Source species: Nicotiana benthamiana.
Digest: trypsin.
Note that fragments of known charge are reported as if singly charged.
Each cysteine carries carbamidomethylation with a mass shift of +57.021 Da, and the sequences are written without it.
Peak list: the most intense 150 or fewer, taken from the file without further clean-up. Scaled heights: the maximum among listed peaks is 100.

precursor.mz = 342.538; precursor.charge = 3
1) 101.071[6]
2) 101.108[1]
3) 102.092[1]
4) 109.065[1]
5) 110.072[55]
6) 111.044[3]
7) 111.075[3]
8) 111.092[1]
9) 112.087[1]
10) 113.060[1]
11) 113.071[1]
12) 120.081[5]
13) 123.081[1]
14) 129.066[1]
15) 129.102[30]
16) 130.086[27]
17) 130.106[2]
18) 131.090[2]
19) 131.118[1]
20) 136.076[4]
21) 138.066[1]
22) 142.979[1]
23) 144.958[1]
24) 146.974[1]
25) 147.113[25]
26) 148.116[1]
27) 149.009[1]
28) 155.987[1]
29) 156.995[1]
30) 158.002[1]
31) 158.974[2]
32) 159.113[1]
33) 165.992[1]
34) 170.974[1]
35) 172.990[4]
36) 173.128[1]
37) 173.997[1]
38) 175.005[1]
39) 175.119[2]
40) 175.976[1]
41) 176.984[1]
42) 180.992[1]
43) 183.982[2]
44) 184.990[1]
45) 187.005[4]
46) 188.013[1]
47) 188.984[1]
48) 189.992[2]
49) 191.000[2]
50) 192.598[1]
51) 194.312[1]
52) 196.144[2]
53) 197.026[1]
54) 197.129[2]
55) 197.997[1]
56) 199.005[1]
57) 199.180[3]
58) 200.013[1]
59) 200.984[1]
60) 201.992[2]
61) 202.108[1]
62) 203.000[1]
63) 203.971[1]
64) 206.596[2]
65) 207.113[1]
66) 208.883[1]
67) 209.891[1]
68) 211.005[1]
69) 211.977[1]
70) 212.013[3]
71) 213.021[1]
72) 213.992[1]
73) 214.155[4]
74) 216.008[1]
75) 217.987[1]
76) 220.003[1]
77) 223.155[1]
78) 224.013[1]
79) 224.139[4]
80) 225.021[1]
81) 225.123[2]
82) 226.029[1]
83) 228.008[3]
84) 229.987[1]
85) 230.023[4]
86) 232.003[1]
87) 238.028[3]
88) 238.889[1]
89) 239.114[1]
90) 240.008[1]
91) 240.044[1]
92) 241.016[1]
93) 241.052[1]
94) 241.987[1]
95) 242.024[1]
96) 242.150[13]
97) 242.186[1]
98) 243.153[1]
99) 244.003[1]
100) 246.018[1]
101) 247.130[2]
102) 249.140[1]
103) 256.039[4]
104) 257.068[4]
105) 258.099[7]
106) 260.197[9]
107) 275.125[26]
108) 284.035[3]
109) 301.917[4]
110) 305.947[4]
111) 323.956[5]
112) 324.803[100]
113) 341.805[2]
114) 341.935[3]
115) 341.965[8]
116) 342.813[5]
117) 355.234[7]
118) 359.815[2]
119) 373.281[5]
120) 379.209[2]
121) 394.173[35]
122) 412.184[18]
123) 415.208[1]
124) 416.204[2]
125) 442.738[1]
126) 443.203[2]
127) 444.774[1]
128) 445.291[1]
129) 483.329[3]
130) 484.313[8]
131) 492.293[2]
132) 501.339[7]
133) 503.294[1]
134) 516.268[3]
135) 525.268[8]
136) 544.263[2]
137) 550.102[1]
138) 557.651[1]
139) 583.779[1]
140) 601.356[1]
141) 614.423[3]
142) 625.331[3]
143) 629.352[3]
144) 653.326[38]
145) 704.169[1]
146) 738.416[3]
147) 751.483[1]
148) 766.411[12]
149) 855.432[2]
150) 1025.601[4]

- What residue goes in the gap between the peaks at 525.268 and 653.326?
  The step is 128.058; glutamine (Q) has residue mass 128.059 and matches it.

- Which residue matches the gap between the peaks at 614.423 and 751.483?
  Gap 137.060: histidine (H), residue mass 137.059.

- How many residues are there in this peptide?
  Its length is 8 residues.

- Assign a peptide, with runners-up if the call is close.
  HHHIQLIK
Confidence: 0.99

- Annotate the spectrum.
  147.113 y1, 260.197 y2, 373.281 y3, 501.339 y4, 614.423 y5, 751.483 y6, 444.774 y7++, 275.125 b2, 138.066 b2++, 412.184 b3, 206.596 b3++, 525.268 b4, 653.326 b5, 766.411 b6, 129.102 y1-H2O, 130.086 y1-NH3, 242.186 y2-H2O, 483.329 y4-H2O, 484.313 y4-NH3, 394.173 b3-H2O, 247.130 a2, 625.331 a5, 738.416 a6, 1025.601 parent, 214.155 int IQ-CO, 242.150 int IQ, 355.234 int IQL, 379.209 int HIQ, 492.293 int HIQL, 516.268 int HHIQ, 101.071 imm. Q, 101.108 imm. K, 110.072 imm. H, 111.075 imm. H isotope, 130.106 y1-H2O isotope, 131.090 y1-NH3 isotope, 148.116 y1 isotope, 243.153 int IQ isotope

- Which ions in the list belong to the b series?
  b2, b3, b4, b5 and b6.

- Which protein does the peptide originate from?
  Pollen-specific protein SF3-like (LOC104216906, A0A1U7VG60, Nicotiana sylvestris), residues 160 to 167 (other genes whose proteins hold it: 5).

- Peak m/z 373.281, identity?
  Peak m/z 373.281 -> y3: the last 3 residues (LIK), charge 1+.